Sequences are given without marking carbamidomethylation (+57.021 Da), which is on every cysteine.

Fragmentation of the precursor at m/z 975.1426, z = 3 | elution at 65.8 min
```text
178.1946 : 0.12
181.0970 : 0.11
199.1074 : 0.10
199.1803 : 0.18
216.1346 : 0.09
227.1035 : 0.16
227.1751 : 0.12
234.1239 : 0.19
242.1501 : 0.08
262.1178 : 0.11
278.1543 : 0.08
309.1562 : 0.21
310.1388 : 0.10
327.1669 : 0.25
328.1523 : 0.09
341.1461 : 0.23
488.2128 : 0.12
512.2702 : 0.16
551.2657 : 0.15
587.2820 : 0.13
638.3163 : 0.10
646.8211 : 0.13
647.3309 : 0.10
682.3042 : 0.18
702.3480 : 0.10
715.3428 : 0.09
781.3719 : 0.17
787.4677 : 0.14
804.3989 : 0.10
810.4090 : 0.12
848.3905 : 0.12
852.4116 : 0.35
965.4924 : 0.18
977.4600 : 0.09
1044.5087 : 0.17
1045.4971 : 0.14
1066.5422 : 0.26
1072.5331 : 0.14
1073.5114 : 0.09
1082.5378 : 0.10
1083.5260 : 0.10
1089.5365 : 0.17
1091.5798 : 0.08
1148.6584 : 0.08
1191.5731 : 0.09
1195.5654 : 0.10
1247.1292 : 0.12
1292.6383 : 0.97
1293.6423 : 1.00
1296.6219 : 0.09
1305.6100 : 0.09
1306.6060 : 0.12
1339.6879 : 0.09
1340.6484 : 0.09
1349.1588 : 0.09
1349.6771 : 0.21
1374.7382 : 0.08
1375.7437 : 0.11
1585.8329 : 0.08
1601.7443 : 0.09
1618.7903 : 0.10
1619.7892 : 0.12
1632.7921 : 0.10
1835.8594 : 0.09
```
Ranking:
#1 NFPDQFVQITDPTQPETIAVMSWMK	near certain
PTMs: none | Chemical formula: C132H199N31O40S2 | Precursor mass error: +4.4 ppm | Bond coverage: 12 of 24
Annotated peaks:
```text
178.1946 : 0.12 = ?
181.0970 : 0.11 = ?
199.1074 : 0.10 = ?
199.1803 : 0.18 = ?
216.1346 : 0.09 = ?
227.1035 : 0.16 = ?
227.1751 : 0.12 = ?
234.1239 : 0.19 = a2
242.1501 : 0.08 = ?
262.1178 : 0.11 = b2
278.1543 : 0.08 = y2
309.1562 : 0.21 = internal PTQ-H2O
310.1388 : 0.10 = internal PET-H2O
327.1669 : 0.25 = internal PTQ
328.1523 : 0.09 = internal PET
341.1461 : 0.23 = internal PDQ
488.2128 : 0.12 = internal FPDQ
512.2702 : 0.16 = internal PETIA
551.2657 : 0.15 = y4
587.2820 : 0.13 = internal PDQFV
638.3163 : 0.10 = ?
646.8211 : 0.13 = y11++
647.3309 : 0.10 = ?
682.3042 : 0.18 = y5
702.3480 : 0.10 = ?
715.3428 : 0.09 = internal PDQFVQ
781.3719 : 0.17 = y6
787.4677 : 0.14 = ?
804.3989 : 0.10 = ?
810.4090 : 0.12 = ?
848.3905 : 0.12 = b7
852.4116 : 0.35 = y7
965.4924 : 0.18 = y8
977.4600 : 0.09 = ?
1044.5087 : 0.17 = ?
1045.4971 : 0.14 = ?
1066.5422 : 0.26 = y9
1072.5331 : 0.14 = ?
1073.5114 : 0.09 = ?
1082.5378 : 0.10 = ?
1083.5260 : 0.10 = ?
1089.5365 : 0.17 = b9
1091.5798 : 0.08 = ?
1148.6584 : 0.08 = ?
1191.5731 : 0.09 = ?
1195.5654 : 0.10 = ?
1247.1292 : 0.12 = ?
1292.6383 : 0.97 = y11
1293.6423 : 1.00 = y11 isotope
1296.6219 : 0.09 = ?
1305.6100 : 0.09 = b11
1306.6060 : 0.12 = b11 isotope
1339.6879 : 0.09 = ?
1340.6484 : 0.09 = ?
1349.1588 : 0.09 = ?
1349.6771 : 0.21 = ?
1374.7382 : 0.08 = ?
1375.7437 : 0.11 = ?
1585.8329 : 0.08 = ?
1601.7443 : 0.09 = ?
1618.7903 : 0.10 = y14
1619.7892 : 0.12 = y14 isotope
1632.7921 : 0.10 = ?
1835.8594 : 0.09 = ?
```

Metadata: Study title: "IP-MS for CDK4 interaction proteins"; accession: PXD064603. The material is from Homo sapiens. For digestion, trypsin was used. Fragmentation by HCD; spectra measured on Orbitrap Fusion Lumos.